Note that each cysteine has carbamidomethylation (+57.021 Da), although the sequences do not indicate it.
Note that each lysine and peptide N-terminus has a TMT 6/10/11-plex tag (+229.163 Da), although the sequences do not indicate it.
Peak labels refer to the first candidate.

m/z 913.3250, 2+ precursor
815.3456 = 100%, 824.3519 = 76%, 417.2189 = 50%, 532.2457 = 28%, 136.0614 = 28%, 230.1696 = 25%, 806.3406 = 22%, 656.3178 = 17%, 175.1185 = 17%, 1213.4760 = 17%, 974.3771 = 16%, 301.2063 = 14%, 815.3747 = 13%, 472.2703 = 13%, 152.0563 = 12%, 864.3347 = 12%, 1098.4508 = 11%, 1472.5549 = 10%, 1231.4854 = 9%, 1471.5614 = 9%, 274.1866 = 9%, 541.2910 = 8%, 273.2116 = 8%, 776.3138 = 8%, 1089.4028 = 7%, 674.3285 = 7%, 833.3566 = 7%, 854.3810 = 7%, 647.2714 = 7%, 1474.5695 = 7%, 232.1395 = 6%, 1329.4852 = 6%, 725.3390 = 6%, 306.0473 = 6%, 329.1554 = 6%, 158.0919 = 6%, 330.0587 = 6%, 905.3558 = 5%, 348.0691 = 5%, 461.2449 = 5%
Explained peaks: 175.1185 is y1 +R | 232.1395 is y2 +G | 417.2189 is y4 +AN | 532.2457 is y5 +D | 647.2714 is y6 +D | 776.3138 is y7 +E | 905.3558 is y8 +E | 301.2063 is b1 +A | 472.2703 is b3 +GN | 158.0919 is y1-NH3 | 329.1554 is y3-NH3 | 974.3771 is y9-H3PO4 | 1089.4028 is y10-H3PO4 | 541.2910 is b4-H3PO4 | 656.3178 is b5-H3PO4 | 273.2116 is a1 | 864.3347 is precursor-H3PO4^2+ | 230.1696 is tag ion
First choice: AGNS(+79.97)DS(+79.97)EEDDANGR
Confidence in the match: almost certain, 99%
Modified residues: phosphorylation on S4 and phosphorylation on S6; Elemental formula: C60[13C]4H103N20[15N]O37P2; Calculated mass: 1824.6404 Da; Bond coverage: 9 of 13

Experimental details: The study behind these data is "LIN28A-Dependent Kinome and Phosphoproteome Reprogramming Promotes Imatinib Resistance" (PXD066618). This sample is of Homo sapiens origin. The study compares the proteome and phosphoproteome of the K562 chronic myeloid leukemia cell line with an imatinib-resistant derivative (ImR), cultured with or without imatinib, to find mediators of tyrosine kinase inhibitor resistance. Further TMT plexes compare ImR cells with LIN28A shRNA knockdown against scrambled control, and K562 cells overexpressing LIN28A against empty vector. Each run is a high-pH fraction of one multiplexed TMT-11plex pool, so conditions are mixed within each run. Conditions of this sample: material: cells; medium: IMDM with GlutaMAX and 10% fetal bovine serum; extract: pSer/pThr phosphopeptides (Ti4+-IMAC). The sample was digested using trypsin. The instrument in this experiment was Q Exactive Plus; ions were fragmented by HCD.